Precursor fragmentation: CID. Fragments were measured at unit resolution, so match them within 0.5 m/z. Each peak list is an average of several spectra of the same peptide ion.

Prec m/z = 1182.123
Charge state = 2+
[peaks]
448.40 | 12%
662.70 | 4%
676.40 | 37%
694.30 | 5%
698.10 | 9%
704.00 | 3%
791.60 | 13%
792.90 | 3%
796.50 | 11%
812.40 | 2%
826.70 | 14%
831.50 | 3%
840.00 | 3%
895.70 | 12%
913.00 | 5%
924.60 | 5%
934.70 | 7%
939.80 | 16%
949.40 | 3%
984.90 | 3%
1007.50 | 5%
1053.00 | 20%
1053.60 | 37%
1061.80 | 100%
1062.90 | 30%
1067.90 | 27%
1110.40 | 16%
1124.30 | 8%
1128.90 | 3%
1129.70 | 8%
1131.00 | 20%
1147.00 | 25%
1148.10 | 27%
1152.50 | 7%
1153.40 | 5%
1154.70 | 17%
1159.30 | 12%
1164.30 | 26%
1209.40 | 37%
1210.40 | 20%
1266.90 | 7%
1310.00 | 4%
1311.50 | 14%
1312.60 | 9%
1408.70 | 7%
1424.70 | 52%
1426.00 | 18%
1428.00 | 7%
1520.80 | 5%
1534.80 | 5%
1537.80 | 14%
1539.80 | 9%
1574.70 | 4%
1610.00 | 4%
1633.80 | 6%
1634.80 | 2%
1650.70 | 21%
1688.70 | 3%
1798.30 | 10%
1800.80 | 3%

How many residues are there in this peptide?
It has 21 residues.

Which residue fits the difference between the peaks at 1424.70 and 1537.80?
Delta = 113.10; match: leucine or isoleucine (L/I) (residue mass 113.08).

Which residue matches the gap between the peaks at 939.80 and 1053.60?
Between the peaks lies a gap of 113.80, matching asparagine (N), for which the residue mass is 114.04.

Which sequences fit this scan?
{"LKPGGIFLLNTPYSADEVWSR": 0.99}

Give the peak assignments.
y3 at 448.40 | y5 at 676.40 | y12-H2O^2 at 704.00 | y6 at 791.60 | b8 at 826.70 | b9 at 939.80 | y8 at 949.40 | y17^2 at 984.90 | b10 at 1053.60 | y19^2 at 1061.80 | b11 at 1154.70 | y10 at 1209.40 | y10 isotope at 1210.40 | y12 at 1424.70 | y13-NH3 at 1520.80 | y13 at 1537.80 | y14-NH3 at 1633.80 | y14-NH3 isotope at 1634.80 | y14 at 1650.70

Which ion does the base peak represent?
That's y19^2 at m/z 1061.80, in other words the last 19 residues (PGGIFLLNTPYSADEVWSR), charge 2+.

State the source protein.
Probable pyruvate-flavodoxin oxidoreductase (ydbK, P52647), residues 504 to 524.

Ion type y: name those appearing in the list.
y3, y5, y6, y8, y10, y12, y13, y14, y17 and y19.

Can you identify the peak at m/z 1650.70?
m/z 1650.70 represents y14, namely the last 14 residues (LLNTPYSADEVWSR), charge 1+.